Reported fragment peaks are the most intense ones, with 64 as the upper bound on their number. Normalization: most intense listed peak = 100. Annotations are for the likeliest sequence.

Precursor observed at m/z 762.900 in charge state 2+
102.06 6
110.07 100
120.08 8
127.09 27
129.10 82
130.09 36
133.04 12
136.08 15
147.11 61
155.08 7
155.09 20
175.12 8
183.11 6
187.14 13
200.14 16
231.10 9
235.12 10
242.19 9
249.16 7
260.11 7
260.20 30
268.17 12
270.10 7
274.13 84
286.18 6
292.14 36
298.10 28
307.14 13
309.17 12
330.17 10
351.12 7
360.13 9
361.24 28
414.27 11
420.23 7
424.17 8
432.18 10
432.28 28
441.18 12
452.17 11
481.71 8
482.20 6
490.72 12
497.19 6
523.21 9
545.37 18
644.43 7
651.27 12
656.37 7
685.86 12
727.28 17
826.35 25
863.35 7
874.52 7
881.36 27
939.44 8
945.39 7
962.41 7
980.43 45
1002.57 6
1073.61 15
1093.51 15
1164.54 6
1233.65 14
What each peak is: 147.11 = y1; 260.20 = y2; 361.24 = y3; 432.28 = y4; 545.37 = y5; 644.43 = y6; 874.52 = y8; 1073.61 = y10; 1233.65 = y11; 685.86 = y12++; 155.08 = b2; 292.14 = b3; 452.17 = b4; 523.21 = b5; 651.27 = b6; 881.36 = b8; 441.18 = b8++; 980.43 = b9; 490.72 = b9++; 1093.51 = b10; 1164.54 = b11; 129.10 = y1-H2O; 130.09 = y1-NH3; 242.19 = y2-H2O; 414.27 = y4-H2O; 274.13 = b3-H2O; 863.35 = b8-H2O; 432.18 = b8-H2O++; 962.41 = b9-H2O; 481.71 = b9-H2O++; 482.20 = b9-NH3++; 127.09 = a2; 424.17 = a4; 231.10 = int(TE); 235.12 = int(PH); 268.17 = int(IAT-H2O); 270.10 = int(HC(+57.02)-CO); 286.18 = int(IAT); 298.10 = int(HC(+57.02)); 330.17 = int(TEV); 360.13 = int(C(+57.02)AQ); 497.19 = int(HC(+57.02)AQ); 102.06 = imm E; 110.07 = imm H; 133.04 = imm C(cam)
Call: GPHC(+57.02)AQTEVIATLK
Reliability: 99%
Modifications: carbamidomethylation on C4
Theoretical neutral mass: 1523.7766 Da
Share of listed intensity explained: 82%

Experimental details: Sampled organism(s): Homo sapiens. Primary human umbilical vein endothelial cells (HUVECs) were inflammatory stimulated, and their secretome was profiled by shotgun proteomics to find induced cytokines and chemokines. These candidates were then used to build a targeted MRM assay. This dataset holds the shotgun runs of supernatants from interleukin-1 beta stimulated cells. Cell culture supernatants (secretome) of IL-1beta stimulated HUVECs were digested and analysed by shotgun LC-MS/MS on a Q Exactive orbitrap. The sample: strain: HUVEC (primary human umbilical vein endothelial cells); material: cell culture supernatant (secretome); treatment: interleukin-1 beta; method: shotgun LC-MS/MS, Q Exactive. The spectra were recorded with HCD fragmentation.